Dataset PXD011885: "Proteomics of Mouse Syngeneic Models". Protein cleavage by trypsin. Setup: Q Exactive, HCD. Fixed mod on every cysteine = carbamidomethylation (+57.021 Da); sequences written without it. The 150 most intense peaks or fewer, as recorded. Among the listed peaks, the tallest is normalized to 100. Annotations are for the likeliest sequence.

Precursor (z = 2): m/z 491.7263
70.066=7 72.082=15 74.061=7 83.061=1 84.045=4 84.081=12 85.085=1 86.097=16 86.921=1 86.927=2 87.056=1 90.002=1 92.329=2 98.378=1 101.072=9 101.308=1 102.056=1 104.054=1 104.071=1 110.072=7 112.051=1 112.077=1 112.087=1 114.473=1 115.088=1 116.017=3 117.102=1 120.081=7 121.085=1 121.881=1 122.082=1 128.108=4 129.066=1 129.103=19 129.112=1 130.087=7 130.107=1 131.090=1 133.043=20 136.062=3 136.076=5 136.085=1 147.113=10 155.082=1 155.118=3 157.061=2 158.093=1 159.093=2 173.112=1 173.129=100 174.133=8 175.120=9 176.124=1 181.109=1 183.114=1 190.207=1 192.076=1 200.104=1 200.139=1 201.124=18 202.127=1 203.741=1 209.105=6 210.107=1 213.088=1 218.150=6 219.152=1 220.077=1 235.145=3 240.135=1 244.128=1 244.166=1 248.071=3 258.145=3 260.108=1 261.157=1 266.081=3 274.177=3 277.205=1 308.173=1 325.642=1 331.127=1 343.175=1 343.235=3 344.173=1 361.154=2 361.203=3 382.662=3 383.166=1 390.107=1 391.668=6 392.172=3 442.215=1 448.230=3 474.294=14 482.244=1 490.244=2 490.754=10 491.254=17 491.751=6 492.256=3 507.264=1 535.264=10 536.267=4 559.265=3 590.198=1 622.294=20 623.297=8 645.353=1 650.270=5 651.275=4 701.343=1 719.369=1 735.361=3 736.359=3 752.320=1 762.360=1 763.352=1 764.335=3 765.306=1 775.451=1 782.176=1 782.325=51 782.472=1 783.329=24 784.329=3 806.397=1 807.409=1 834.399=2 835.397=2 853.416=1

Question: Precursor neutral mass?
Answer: 981.438 Da, found by subtracting 1.00728 from the m/z and multiplying the difference by 2.

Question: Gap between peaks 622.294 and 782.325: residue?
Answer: The residue matching the gap of 160.031 is cysteine (C) with carbamidomethylation, residue mass 160.031.

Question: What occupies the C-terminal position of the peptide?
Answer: Arginine, i.e. R.

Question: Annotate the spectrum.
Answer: 175.12 -> y1 +R; 361.20 -> y2 +W; 448.23 -> y3 +S; 535.26 -> y4 +S; 622.29 -> y5 +S; 782.33 -> y6 +C; 391.67 -> y6(2+); 201.12 -> b2 +TV; 361.15 -> b3 +C; 158.09 -> y1-17; 344.17 -> y2-17; 765.31 -> y6-17; 382.66 -> y6-18(2+); 183.11 -> b2-18; 74.06 -> a1; 173.13 -> a2; 220.08 -> internal-CS-28; 248.07 -> internal-CS; 260.11 -> internal-VC; 72.08 -> imm. V; 112.09 -> imm. R-17; 133.04 -> imm. C(cam); 159.09 -> imm. W; 174.13 -> a2 iso1; 176.12 -> y1 iso1; 202.13 -> b2 iso1; 383.17 -> y6-18(2+) iso1; 392.17 -> y6(2+) iso1; 536.27 -> y4 iso1; 623.30 -> y5 iso1; 783.33 -> y6 iso1; 784.33 -> y6 iso2

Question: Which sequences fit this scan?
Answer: TVCSSSWR
Confidence: confident, 99%

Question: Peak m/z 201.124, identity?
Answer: m/z 201.124 is identified as b2, representing the first 2 residues (TV), charge 1+.

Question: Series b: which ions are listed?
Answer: b2 and b3.

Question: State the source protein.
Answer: T-cell surface glycoprotein CD5 (Cd5, P13379), residues 57 to 64.

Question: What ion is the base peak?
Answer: Assignment for m/z 173.129: a2, i.e. the first 2 residues (TV), charge 1+, minus CO.